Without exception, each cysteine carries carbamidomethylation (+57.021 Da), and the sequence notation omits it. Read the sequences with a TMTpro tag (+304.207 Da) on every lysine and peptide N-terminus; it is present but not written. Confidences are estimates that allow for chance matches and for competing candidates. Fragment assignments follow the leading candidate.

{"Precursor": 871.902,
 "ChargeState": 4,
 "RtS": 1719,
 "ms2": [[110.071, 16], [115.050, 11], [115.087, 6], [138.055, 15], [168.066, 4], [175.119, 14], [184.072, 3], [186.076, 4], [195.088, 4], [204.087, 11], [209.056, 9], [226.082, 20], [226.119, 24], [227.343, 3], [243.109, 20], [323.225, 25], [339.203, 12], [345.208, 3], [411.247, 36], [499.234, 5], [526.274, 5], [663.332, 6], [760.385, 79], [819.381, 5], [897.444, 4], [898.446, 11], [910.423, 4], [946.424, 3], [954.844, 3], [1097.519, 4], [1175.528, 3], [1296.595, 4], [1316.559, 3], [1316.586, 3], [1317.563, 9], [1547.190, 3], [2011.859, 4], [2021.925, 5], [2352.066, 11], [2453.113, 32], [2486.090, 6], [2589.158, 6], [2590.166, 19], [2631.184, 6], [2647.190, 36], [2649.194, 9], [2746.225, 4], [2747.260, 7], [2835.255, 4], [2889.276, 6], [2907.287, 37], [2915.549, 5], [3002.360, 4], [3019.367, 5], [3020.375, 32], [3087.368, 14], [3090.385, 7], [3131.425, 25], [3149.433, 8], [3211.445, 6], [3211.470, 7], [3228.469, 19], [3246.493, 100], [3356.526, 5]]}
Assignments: 760.385 y6; 411.247 y3; 110.071 imm H; 175.119 y1; 339.203 int PQL; 663.332 y5; 526.274 y4; 499.234 int PQLC; 897.444 y7
Top hit: NQPQLCVGHTCGLSPTDECEHPHDHVR
Probability: 90%
Modifications: only the fixed ones | Share of listed intensity explained: 22% | Residues whose order the peaks leave open: N1-E20, H25-V26

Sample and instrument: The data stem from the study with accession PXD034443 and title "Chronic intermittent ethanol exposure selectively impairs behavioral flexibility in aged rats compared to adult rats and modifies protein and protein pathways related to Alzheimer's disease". The biological source of the sample is Rattus norvegicus. Experimental condition: material: hippocampus; time: young adult (8 weeks old at start); tmt mix: ethanol gavage and water gavage rats; fraction: 15. Digestion was done with trypsin. MS used: Q Exactive HF.